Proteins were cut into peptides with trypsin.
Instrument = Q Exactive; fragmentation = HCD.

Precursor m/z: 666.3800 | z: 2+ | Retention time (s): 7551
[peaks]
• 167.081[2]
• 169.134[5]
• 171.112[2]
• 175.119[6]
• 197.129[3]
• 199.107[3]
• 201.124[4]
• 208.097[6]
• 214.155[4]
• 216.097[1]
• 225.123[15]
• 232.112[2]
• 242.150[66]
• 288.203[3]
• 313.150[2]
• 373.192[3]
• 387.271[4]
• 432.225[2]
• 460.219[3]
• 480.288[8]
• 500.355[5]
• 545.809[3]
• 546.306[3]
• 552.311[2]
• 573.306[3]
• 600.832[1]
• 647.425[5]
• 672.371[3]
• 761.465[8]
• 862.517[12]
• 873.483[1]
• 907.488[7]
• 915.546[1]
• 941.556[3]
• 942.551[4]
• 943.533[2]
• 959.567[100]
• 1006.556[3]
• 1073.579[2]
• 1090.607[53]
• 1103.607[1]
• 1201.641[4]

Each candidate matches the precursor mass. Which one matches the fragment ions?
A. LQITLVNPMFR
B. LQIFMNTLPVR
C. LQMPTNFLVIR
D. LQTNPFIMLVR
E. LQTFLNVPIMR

The answer is LQMPTNFLVIR, option C. Count of matched b and y ions: 4 for A, 4 for B, 13 for C, 5 for D and 4 for E.

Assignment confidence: secure, 99%
Identified fragments:
y1 +R 175.12
y2 +I 288.20
y3 +V 387.27
y4 +L 500.36
y5 +F 647.43
y6 +N 761.47
y7 +T 862.52
y8 +P 959.57
y8 2+ 480.29
y9 +M 1090.61
y9 2+ 545.81
b2 +LQ 242.15
b3 +M 373.19
y8-H2O 941.56
y9-NH3 1073.58
y10-NH3 1201.64
y10-H2O 2+ 600.83
b2-NH3 225.12
a2 214.16
internal-PT-CO 171.11
internal-PT 199.11
internal-TN 216.10
internal-PTN 313.15
internal-PTNF 460.22
internal-PTNFL 573.31
internal-PTNFLV 672.37
y9 2+ isotope 546.31